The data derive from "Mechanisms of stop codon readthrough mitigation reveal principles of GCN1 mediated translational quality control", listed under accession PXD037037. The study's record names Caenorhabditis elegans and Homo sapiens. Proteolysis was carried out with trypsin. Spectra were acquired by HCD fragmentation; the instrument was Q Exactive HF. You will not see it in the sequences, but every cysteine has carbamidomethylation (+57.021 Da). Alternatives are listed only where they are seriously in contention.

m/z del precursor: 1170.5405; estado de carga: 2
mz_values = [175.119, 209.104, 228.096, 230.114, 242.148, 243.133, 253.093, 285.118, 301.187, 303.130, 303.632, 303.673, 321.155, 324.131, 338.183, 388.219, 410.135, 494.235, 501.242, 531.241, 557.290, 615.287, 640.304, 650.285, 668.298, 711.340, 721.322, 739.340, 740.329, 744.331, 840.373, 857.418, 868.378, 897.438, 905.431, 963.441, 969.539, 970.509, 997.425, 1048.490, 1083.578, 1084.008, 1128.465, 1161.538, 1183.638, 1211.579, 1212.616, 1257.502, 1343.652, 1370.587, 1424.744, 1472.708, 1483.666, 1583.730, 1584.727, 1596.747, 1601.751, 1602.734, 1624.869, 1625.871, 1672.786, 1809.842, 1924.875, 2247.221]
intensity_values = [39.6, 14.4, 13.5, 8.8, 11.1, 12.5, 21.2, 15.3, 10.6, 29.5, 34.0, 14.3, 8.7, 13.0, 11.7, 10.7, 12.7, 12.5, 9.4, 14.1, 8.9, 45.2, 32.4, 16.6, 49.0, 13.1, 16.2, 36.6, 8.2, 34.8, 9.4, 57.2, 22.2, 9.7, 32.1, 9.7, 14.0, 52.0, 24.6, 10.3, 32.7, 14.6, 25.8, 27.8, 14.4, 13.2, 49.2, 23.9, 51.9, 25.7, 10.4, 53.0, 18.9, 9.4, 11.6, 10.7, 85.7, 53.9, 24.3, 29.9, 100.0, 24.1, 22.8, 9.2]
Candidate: SSAGIDHAEEMELLLENYYR
Conf.: confident
PTMs: none
Molecular formula: C101H154N26O36S
Bonds covered: 16 of 19
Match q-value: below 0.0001
Neutral mass: 2339.066 Da
Order not shown by the fragments: S1-G4
Fragment matches:
y13 1672.786
y12 1601.751
y6 857.418
y11 1472.708
y7 970.509
y10 1343.652
y9 1212.616
b7 668.298
y4 615.287
y1 175.119
b8 739.340
y5 744.331
y8 1083.578
a7 640.304
y14(2+) 905.431
b4 303.130
parent-18(2+) 1161.538
b11 1128.465
b13 1370.587
b10 997.425
y14 1809.842
b12 1257.502
y15 1924.875
b9 868.378
int DH 253.093
b14 1483.666
b7-18 650.285
b8-18 721.322
b4-18 285.118
int HA 209.104
b6 531.241
b3-18 228.096
a8 711.340
int DHA 324.131
int EL 243.133
y2 338.183
y12-17 1584.727
int AGI 242.148
b15 1596.747
y12-18 1583.730
y3 501.242
y2-17 321.155